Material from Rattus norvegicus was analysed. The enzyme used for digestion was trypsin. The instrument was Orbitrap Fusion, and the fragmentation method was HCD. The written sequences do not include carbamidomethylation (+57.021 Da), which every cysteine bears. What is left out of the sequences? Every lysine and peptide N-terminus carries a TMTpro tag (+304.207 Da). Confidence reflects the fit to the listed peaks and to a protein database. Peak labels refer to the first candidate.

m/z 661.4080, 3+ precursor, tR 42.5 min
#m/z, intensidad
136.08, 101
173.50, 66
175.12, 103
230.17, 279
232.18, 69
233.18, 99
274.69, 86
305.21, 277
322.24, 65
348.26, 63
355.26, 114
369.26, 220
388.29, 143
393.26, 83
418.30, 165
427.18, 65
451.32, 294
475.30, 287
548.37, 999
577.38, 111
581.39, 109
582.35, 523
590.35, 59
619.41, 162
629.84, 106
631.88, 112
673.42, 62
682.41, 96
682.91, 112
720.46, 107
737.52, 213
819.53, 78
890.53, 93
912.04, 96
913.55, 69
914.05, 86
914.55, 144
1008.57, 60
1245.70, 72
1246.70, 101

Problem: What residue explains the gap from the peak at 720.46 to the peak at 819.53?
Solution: They sit 99.07 apart, and that matches valine (V) (residue mass 99.07).

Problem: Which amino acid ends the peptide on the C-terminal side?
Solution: K = lysine.

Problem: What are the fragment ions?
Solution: y1 +K at 451.32, y2 +P at 548.37, y2^2+ at 274.69, y3 +A at 619.41, y4 +T at 720.46, y5 +V at 819.53, y9 at 1245.70, b1 +K at 737.52, b1^2+ at 369.26, b3^2+ +PD at 475.30, b5^2+ +VD at 582.35, b6^2+ +V at 631.88, b7^2+ +T at 682.41, PDVD internal at 427.18, cleaved tag at 305.21, b7^2+ 13C at 682.91, y9 13C at 1246.70

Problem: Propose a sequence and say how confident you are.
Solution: {"KPDVDVTAPK": "very strong, 99%"}

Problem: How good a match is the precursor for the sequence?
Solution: m/z calculated: 661.4083. Resulting error: -0.4 ppm.

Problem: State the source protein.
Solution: AHNAK nucleoprotein (Ahnak, A0ABK0LFP9), residues 2810 to 2819 (other genes whose proteins hold it: 3).